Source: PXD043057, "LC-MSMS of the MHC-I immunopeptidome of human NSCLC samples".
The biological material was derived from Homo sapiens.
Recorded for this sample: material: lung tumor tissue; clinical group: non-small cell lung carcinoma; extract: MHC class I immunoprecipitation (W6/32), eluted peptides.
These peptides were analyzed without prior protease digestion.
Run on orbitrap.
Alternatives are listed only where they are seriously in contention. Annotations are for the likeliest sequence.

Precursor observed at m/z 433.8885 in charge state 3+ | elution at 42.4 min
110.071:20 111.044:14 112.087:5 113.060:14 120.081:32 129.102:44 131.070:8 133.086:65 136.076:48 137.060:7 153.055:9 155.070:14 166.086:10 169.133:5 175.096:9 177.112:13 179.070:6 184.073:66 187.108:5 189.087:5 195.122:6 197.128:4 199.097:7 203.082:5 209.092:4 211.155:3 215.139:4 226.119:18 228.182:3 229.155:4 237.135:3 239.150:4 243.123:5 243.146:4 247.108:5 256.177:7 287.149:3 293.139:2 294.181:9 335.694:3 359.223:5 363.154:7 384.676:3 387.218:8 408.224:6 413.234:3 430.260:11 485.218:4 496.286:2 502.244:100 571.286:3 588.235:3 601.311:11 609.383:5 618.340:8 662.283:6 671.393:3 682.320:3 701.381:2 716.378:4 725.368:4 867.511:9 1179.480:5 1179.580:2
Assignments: 166.09 y1 +F, 294.18 y2 +K, 408.22 y3 +N, 571.29 y4 +Y, 256.18 b2 +RV, 387.22 b3 +M, 502.24 b4 +D, 601.31 b5 +V, 682.32 y5-NH3, 239.15 b2-NH3, 120.08 b2-NH3 2+, 485.22 b4-NH3, 228.18 a2, 359.22 a3, 112.09 R-NH3 immonium, 136.08 Y immonium
Candidate peptides:
- RVMDVQYNKF, probability 0.99
Elemental formula: C58H90N16O16S; Theoretical neutral mass: 1298.6441 Da; Error: -0.4 ppm; Backbone bonds with an ion: 8 of 9; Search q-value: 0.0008; Protein: MHC class II transactivator (CIITA, P33076); Residues: 1075-1084; Taxon: Homo sapiens; Measured neutral mass: 1298.644 Da